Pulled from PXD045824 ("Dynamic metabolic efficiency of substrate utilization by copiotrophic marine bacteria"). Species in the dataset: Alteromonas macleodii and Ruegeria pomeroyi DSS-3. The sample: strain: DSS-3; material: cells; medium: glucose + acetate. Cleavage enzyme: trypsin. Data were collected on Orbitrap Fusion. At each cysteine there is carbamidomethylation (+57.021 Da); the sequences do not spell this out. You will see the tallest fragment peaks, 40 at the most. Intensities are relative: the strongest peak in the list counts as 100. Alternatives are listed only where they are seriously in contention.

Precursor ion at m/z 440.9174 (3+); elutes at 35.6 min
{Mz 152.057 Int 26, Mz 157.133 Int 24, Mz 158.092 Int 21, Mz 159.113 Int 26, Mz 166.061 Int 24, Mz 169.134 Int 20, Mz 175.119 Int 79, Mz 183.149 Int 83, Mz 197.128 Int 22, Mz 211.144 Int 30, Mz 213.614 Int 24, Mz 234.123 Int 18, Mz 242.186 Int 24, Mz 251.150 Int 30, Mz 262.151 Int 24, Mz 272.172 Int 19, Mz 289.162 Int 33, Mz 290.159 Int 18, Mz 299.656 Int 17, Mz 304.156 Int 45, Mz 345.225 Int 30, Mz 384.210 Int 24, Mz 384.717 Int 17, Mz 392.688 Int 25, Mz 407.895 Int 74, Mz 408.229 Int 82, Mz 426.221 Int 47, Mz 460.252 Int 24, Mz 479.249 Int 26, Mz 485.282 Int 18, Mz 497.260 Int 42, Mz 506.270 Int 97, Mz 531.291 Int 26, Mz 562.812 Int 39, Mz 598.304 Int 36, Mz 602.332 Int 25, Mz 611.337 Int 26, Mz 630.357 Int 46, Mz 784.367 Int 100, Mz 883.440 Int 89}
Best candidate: VPLKVGETAHNR
Chance of being right: 0.99
Could also be: n/a
Modifications: none; Mass error: -0.5 ppm; Cleavages seen: 10 of 11; Protein's organism: Ruegeria pomeroyi; Observed mass: 1319.730 Da; Residues whose order the peaks leave open: G6-E7
Ion assignments: 158.092 (y1-NH3) | 169.134 (a2) | 175.119 (y1) | 197.128 (b2) | 211.144 (b4-NH3++) | 213.614 (y3++) | 242.186 (internal-LK) | 289.162 (y2) | 299.656 (y5++) | 392.688 (y7++) | 407.895 (y11+++) | 408.229 (y11+++ iso1) | 426.221 (y3) | 479.249 (y4-H2O) | 497.260 (y4) | 506.270 (y9++) | 562.812 (y10++) | 598.304 (y5) | 602.332 (y11-H2O++) | 611.337 (y11++) | 784.367 (y7) | 883.440 (y8)